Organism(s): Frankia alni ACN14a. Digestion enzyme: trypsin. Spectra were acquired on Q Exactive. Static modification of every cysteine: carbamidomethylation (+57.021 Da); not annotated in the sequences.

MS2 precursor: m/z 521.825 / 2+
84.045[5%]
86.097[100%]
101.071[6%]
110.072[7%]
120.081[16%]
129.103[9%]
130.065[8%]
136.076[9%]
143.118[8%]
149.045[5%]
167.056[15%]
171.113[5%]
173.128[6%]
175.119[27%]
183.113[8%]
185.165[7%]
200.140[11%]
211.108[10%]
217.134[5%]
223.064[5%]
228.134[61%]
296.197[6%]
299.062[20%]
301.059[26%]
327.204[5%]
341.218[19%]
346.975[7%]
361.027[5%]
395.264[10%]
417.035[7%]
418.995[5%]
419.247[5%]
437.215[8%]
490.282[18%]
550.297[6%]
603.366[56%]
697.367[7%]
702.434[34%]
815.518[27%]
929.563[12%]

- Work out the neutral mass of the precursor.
  Applying (m/z − 1.00728) × 2 yields 1041.635 Da.

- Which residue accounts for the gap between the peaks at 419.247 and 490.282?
  Between the peaks lies a gap of 71.035, matching alanine (A), for which the residue mass is 71.037.

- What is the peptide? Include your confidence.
  1. INLVLAMLR, probability 99%

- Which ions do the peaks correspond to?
  175.119,y1 +R
419.247,y3 +ML
490.282,y4 +A
603.366,y5 +L
702.434,y6 +V
815.518,y7 +L
929.563,y8 +N
228.134,b2 +IN
341.218,b3 +L
211.108,b2-NH3
200.140,a2
327.204,internal NLV
86.097,imm. L/I

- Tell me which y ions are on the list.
  y1, y3, y4, y5, y6, y7 and y8.